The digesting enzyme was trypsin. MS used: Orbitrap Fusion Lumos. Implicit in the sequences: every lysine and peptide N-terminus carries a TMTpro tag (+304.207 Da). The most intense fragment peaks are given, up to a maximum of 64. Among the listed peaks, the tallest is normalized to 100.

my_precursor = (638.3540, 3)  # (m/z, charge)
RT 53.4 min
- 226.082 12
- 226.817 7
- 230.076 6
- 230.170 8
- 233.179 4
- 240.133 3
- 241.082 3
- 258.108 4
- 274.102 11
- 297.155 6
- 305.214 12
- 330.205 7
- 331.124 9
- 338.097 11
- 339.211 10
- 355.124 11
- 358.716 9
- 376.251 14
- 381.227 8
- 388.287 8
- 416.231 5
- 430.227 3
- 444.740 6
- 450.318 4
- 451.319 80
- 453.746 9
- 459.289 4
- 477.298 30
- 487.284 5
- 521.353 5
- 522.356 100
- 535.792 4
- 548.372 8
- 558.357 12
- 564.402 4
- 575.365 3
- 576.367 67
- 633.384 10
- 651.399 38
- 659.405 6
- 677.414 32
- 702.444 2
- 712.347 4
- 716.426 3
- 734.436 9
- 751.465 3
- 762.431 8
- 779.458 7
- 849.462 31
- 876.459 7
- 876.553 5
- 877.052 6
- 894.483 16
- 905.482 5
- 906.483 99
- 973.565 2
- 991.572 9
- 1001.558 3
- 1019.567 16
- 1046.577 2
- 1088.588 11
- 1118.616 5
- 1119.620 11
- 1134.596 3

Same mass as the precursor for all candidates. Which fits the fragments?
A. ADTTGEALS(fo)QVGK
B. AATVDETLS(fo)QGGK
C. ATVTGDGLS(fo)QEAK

Answer: C
The b and y ion matches total 2 for A, 3 for B and 14 for C.

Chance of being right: 0.90
Fragment assignments: y1 451.319, y2 522.356, y3 651.399, y4 779.458, y5 894.483, b1 376.251, b2 477.298, b3 576.367, b4 677.414, b5 734.436, b6 849.462, b7 906.483, b8 1019.567, b9 1134.596, y3-H2O 633.384, y4-NH3 762.431, y4-H2O^2 381.227, y7-H2O 1046.577, b2-H2O 459.289, b3-H2O 558.357, b4-H2O 659.405, b5-H2O 716.426, b8-H2O 1001.558, a3 548.372, a8 991.572, int(GDG) 230.076, int(QE) 258.108, int(TGD) 274.102, int(TGDG) 331.124, whole tag 305.214